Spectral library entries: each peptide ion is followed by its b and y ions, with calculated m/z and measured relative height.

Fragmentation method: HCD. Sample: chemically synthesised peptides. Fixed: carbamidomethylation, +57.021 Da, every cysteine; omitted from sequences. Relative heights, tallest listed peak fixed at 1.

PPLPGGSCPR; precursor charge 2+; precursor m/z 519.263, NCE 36
175.119; 0.06 y1
195.113; 0.10 b2
272.172; 0.04 y2
308.197; 0.11 b3
365.669; 0.46 y7 2+
422.211; 0.02 y8 2+
470.737; 0.02 y9 2+
576.256; 0.05 y5
633.277; 0.19 y6
730.330; 1.00 y7
766.355; 0.02 b8
843.414; 0.14 y8
940.467; 0.26 y9

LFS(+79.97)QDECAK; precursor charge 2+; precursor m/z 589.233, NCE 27
147.113; 0.14 y1
218.150; 0.08 y2
261.160; 0.47 b2
378.181; 0.15 y3
428.158; 0.09 b3
507.223; 0.18 y4
532.691; 0.25 y8 2+
622.250; 0.38 y5
671.244; 0.04 b5
750.309; 0.24 y6
917.307; 1.00 y7
1064.375; 0.12 y8

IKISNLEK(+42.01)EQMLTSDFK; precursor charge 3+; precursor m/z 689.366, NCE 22
147.113; 0.11 y1
242.186; 0.20 b2
294.181; 0.30 y2
355.690; 0.04 y6 2+
409.208; 0.05 y3
421.210; 0.08 y7 2+
442.302; 0.03 b4
484.792; 0.26 b8 2+
485.239; 0.18 y8 2+
496.240; 0.23 y4
549.314; 0.40 b9 2+
556.345; 0.11 b5
597.288; 0.85 y5
613.343; 0.94 b10 2+
634.813; 0.25 y10 2+
669.429; 0.19 b6
678.863; 0.74 b11 2+
699.334; 0.19 y11 2+
710.372; 1.00 y6
735.405; 0.33 b12 2+
755.877; 0.14 y12 2+
785.929; 0.14 b13 2+
798.472; 0.16 b7
812.898; 0.06 y13 2+
841.412; 0.80 y7
856.414; 0.11 y14 2+
886.959; 0.39 b15 2+
912.956; 0.26 y15 2+
960.493; 0.04 b16 2+
968.578; 0.21 b8
969.471; 0.41 y8
1097.620; 0.29 b9
1098.514; 0.31 y9
1225.679; 0.12 b10
1268.619; 0.04 y10
1356.719; 0.04 b11

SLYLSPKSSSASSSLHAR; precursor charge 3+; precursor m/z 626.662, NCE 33
175.119; 0.24 y1
192.111; 0.08 y3 2+
201.123; 0.53 b2
246.156; 0.12 y2
292.169; 0.05 y5 2+
335.685; 0.04 y6 2+
364.187; 0.54 b3
379.201; 0.11 y7 2+
383.215; 0.32 y3
477.271; 0.04 b4
496.299; 0.19 y4
545.268; 0.05 y11 2+
583.331; 0.32 y5
609.315; 0.27 y12 2+
657.842; 1.00 y13 2+
670.363; 0.40 y6
701.358; 0.79 y14 2+
757.395; 0.53 y7
757.900; 0.30 y15 2+
828.432; 0.23 y8
839.431; 0.78 y16 2+
915.464; 0.17 y9
1002.496; 0.31 y10
1089.528; 0.54 y11
1217.623; 0.05 y12
1314.676; 0.05 y13

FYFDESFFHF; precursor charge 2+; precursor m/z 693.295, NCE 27
166.086; 0.03 y1
303.145; 0.22 y2
311.139; 0.43 b2
450.214; 0.08 y3
458.207; 0.03 b3
538.230; 0.03 y8 2+
573.234; 0.02 b4
597.282; 0.05 y4
619.761; 0.02 y9 2+
684.314; 0.15 y5
813.357; 0.16 y6
928.384; 0.37 y7
1075.452; 1.00 y8
1238.515; 0.11 y9